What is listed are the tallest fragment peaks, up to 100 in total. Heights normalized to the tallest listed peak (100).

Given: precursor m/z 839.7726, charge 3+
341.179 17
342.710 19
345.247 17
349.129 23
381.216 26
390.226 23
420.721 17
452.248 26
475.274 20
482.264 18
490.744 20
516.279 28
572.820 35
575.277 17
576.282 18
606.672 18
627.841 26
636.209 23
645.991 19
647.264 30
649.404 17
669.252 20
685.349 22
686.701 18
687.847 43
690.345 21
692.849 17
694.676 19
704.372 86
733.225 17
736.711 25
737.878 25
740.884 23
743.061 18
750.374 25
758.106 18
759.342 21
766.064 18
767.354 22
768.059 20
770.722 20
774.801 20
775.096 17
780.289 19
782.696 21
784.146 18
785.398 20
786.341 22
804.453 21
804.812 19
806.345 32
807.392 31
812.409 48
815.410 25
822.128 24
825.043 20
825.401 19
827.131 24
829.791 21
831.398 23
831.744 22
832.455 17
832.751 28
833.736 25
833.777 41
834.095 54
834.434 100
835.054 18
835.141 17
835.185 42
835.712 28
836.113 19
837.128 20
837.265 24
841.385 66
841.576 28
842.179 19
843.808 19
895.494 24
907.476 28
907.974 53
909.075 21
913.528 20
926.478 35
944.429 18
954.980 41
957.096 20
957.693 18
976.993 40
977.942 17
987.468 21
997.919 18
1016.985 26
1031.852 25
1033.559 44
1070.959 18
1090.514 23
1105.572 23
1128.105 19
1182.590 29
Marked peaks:
381.216 → y3
452.248 → y4
516.279 → y9++
572.820 → y10++
737.878 → y13++
907.476 → y16++
704.372 → b6
812.409 → b14++
926.478 → b16++
976.993 → b17++
627.841 → y11-H2O++
685.349 → y12-H2O++
833.777 → precursor-H2O+++
834.095 → precursor-NH3+++
834.434 → precursor-NH3+++ isotope
907.974 → y16++ isotope
Best hit: RFAVTEPLESDQLHDITIAAYK
Certainty: very likely, 90%
PTMs: none | Elemental formula: C113H177N29O36 | Monoisotopic mass: 2516.2911 Da | Cleavages seen: 9 of 21 | Protein's organism: Phocaeicola dorei | Precursor neutral mass: 2516.296 Da

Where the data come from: The biological material was derived from Phocaeicola dorei CL02T00C15. Recorded for this sample: strain: CL02T00C15; medium: SAB+ broth. Proteins were subjected to digestion with trypsin. Recorded on timsTOF Pro.